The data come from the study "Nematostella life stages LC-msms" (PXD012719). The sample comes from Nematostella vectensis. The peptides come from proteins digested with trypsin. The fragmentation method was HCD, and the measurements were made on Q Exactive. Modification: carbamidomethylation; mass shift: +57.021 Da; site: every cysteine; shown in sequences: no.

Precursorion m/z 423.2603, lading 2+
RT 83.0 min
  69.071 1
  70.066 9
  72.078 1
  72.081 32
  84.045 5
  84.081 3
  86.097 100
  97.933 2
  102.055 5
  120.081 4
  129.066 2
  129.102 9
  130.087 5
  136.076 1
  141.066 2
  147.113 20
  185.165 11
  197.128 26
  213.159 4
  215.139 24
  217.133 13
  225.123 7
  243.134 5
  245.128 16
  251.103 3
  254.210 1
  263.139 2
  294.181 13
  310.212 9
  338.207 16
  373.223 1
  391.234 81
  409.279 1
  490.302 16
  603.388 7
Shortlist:
- ELIVPFK: 0.99
Calculated mass: 844.5058 Da; Matched intensity: 97%; Backbone bonds with an ion: 5 of 6
Matched peaks: y1 = 147.113; y2 = 294.181; y3 = 391.234; y4 = 490.302; y5 = 603.388; b2 = 243.134; y1-H2O = 129.102; y1-NH3 = 130.087; y3-H2O = 373.223; b2-H2O = 225.123; b3-H2O = 338.207; a1 = 102.055; a2 = 215.139; internal IV-CO = 185.165; internal VP = 197.128; internal IV = 213.159; internal PF-CO = 217.133; internal PF = 245.128; internal IVP = 310.212; imm(P) = 70.066; imm(V) = 72.081; imm(E-H2O) = 84.045; imm(K-NH3) = 84.081; imm(L/I) = 86.097; imm(F) = 120.081